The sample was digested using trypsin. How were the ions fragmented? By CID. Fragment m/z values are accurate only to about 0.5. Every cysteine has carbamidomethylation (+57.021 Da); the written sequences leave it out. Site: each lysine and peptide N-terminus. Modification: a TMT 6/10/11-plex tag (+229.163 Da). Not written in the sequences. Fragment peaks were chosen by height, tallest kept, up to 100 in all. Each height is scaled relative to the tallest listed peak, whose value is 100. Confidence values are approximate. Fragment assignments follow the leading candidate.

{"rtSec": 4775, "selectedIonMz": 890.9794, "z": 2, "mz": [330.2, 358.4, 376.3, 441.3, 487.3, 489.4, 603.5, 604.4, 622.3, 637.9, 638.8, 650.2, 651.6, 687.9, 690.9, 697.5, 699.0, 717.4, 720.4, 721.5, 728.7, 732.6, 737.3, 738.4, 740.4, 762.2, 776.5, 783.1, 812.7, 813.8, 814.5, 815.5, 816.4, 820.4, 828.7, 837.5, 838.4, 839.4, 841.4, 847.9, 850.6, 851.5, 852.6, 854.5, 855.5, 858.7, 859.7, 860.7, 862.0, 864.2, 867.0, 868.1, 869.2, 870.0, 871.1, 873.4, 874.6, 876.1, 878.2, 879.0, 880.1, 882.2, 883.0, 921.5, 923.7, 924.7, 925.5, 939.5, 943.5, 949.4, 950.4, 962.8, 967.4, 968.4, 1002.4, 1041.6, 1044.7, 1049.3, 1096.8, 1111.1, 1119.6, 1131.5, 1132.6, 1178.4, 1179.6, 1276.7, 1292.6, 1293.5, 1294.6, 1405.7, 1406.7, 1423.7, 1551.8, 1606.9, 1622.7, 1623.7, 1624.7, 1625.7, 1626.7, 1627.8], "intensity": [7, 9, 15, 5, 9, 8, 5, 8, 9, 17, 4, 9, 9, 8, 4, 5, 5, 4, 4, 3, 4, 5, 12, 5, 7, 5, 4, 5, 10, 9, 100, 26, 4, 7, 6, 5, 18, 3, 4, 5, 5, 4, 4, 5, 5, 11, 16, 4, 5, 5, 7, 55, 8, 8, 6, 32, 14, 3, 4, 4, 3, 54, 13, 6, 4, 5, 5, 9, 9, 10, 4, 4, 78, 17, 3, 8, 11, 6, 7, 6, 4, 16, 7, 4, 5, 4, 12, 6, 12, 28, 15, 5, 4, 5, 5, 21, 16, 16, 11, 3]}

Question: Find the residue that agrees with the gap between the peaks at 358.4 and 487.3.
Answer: The spacing of 128.9 matches threonine (T) with formylation, whose residue mass is 129.0.

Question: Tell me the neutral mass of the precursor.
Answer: Taking the proton mass 1.00728 off the m/z and then multiplying by 2 gives 1779.944 Da.

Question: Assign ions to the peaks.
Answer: 376.3 y1, 489.4 y2, 603.5 y3, 717.4 y4, 814.5 y5, 943.5 y6, 1044.7 y7, 1131.5 y8, 1294.6 y9, 1423.7 y10, 358.4 b1, 487.3 b2, 650.2 b3, 737.3 b4, 838.4 b5, 967.4 b6, 1178.4 b8, 1292.6 b9, 1405.7 b10, 925.5 y6-H2O, 1276.7 y9-H2O, 720.4 b4-NH3, 820.4 b5-H2O, 949.4 b6-H2O, 330.2 a1, 622.3 a3, 939.5 a6, 882.2 precursor-H2O^2, 883.0 precursor-NH3^2, 738.4 b4+i, 815.5 y5+i, 839.4 b5+i, 968.4 b6+i, 1132.6 y8+i, 1293.5 b9+i

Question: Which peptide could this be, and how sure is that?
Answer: QT(fo)YSTEPNNLK
Reliability: high

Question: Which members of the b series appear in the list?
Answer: b1, b2, b3, b4, b5, b6, b8, b9 and b10.

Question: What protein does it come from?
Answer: Large ribosomal subunit protein eL28 (RPL28, P46779), residues 23 to 33.

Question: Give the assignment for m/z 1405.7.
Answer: That's b10 at m/z 1405.7, in other words the first 10 residues (QTYSTEPNNL), charge 1+.

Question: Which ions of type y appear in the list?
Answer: y1, y2, y3, y4, y5, y6, y7, y8, y9 and y10.